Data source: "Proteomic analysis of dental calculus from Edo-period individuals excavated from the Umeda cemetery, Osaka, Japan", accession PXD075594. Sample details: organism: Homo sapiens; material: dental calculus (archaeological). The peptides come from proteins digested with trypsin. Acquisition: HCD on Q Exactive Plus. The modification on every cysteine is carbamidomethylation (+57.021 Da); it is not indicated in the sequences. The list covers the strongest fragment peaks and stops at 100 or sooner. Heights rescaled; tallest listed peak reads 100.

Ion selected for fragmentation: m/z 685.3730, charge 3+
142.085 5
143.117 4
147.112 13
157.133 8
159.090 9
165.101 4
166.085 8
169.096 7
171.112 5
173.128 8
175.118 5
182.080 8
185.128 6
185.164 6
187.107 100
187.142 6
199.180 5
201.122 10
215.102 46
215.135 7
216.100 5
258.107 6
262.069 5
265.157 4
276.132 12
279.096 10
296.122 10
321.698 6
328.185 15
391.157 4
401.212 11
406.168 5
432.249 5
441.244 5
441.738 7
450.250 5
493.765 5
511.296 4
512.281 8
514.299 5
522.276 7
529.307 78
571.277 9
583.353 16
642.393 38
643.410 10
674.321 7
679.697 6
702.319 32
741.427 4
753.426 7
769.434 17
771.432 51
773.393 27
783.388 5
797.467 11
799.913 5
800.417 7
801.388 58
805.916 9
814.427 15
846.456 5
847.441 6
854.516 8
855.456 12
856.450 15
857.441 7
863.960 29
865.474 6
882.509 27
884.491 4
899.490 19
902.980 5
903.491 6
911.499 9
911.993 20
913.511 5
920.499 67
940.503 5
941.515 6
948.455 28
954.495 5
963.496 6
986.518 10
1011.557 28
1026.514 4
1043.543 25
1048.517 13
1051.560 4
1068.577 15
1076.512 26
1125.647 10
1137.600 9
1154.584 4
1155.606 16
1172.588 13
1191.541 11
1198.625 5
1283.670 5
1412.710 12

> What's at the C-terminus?
Lysine, written K.

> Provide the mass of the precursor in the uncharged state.
The expression (m/z − 1.00728) × 3 evaluates to 2053.097 Da.

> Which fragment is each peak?
y1 +K 147.112
y4 +PRE 529.307
y4++ 265.157
y5 +L 642.393
y5++ 321.698
y6 +E 771.432
y7 +Q 899.490
y7++ 450.250
y8 +S 986.518
y8++ 493.765
y9 +G 1043.543
y9++ 522.276
y10 +Q(deam) 1172.588
y13++ +RWL 814.427
y14++ +V 863.960
y15++ +L 920.499
b2 +DV 215.102
b3 +L 328.185
b5 +VR 583.353
b6 +W 769.434
b7 +L 882.509
b8 +Q(deam) 1011.557
b9 +G 1068.577
b10 +S 1155.606
b11 +Q 1283.670
b12 +E 1412.710
b16++ 954.495
y4-H2O 511.296
y4-NH3 512.281
y6-H2O 753.426
y7-H2O++ 441.244
y7-NH3++ 441.738
y9-NH3 1026.514
y10-H2O 1154.584
y13-NH3++ 805.916
y14-NH3++ 855.456
y15-H2O++ 911.499
y15-NH3++ 911.993
b9-NH3 1051.560
b10-H2O 1137.600
a2 187.107
a7 854.516
prec-NH3+++ 679.697
internal QE 258.107
imm W 159.090

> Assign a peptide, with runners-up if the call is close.
DVLVRWLQ(deam)GSQELPREK [0.99]

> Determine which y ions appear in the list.
y1, y4, y5, y6, y7, y8, y9, y10, y13, y14 and y15.

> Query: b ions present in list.
b2, b3, b5, b6, b7, b8, b9, b10, b11, b12 and b16.

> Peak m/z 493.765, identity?
m/z 493.765 is assigned as y8++, that is, the last 8 residues (SQELPREK), charge 2+.